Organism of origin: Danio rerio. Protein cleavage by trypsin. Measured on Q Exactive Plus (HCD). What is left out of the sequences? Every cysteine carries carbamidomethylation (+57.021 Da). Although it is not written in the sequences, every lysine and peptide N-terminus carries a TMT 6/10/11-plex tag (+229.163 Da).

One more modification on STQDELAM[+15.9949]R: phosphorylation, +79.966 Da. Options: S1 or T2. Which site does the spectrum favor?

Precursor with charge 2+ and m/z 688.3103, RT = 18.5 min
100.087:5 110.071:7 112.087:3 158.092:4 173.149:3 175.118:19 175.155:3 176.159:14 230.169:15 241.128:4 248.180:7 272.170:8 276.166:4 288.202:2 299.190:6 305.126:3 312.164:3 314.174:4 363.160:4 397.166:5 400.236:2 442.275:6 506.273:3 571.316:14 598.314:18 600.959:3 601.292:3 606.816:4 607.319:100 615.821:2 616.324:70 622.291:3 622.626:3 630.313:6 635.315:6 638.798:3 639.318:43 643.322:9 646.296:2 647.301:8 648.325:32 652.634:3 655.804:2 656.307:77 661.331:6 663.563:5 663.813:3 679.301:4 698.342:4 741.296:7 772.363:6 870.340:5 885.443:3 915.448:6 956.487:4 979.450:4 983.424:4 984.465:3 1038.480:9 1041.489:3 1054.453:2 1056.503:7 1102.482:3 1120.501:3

The site is S1, that is, S[+79.9663]TQDELAM[+15.9949]R. A fit to b1 at 397.166 and y8 at 979.450 is obtained with S1 and not with T2.

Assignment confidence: secure, 99%
Peak labels:
m/z 175.118: y1
m/z 506.273: y4
m/z 635.315: y5
m/z 979.450: y8
m/z 397.166: b1
m/z 741.296: b4
m/z 870.340: b5
m/z 983.424: b6
m/z 1054.453: b7
m/z 158.092: y1-NH3
m/z 305.126: y2-NH3
m/z 442.275: y4-CH4SO
m/z 571.316: y5-CH4SO
m/z 915.448: y8-CH4SO
m/z 400.236: b2-H3PO4
m/z 643.322: b4-H3PO4
m/z 772.363: b5-H3PO4
m/z 885.443: b6-H3PO4
m/z 956.487: b7-H3PO4
m/z 639.318: prec-H3PO4 2+
m/z 656.307: prec-CH4SO 2+
m/z 679.301: prec-H2O 2+
m/z 112.087: immonium R-NH3
m/z 230.169: intact tag